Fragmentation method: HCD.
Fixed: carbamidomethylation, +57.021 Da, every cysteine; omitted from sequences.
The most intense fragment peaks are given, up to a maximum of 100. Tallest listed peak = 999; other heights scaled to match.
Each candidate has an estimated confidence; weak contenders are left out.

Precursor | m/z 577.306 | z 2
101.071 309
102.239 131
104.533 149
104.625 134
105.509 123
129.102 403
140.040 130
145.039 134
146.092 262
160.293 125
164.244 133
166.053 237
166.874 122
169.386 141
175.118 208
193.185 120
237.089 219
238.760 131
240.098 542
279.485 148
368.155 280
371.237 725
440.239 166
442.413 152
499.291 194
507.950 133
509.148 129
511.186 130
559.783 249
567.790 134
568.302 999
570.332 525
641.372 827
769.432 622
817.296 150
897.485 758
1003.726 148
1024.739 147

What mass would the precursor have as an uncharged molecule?
Neutral mass = 2 × (m/z − 1.00728) = 1152.597 Da.

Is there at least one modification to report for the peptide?
The answer is no.

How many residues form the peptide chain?
Its length is 10 residues.

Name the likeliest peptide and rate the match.
QQQQAAQPVR
Reliability: 0.99
Next best: n/a

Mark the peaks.
101.071 (a1), 175.118 (y1), 240.098 (b2-NH3), 368.155 (b3-NH3), 371.237 (y3), 499.291 (y4), 568.302 (prec-H2O^2+), 570.332 (y5), 641.372 (y6), 769.432 (y7), 897.485 (y8)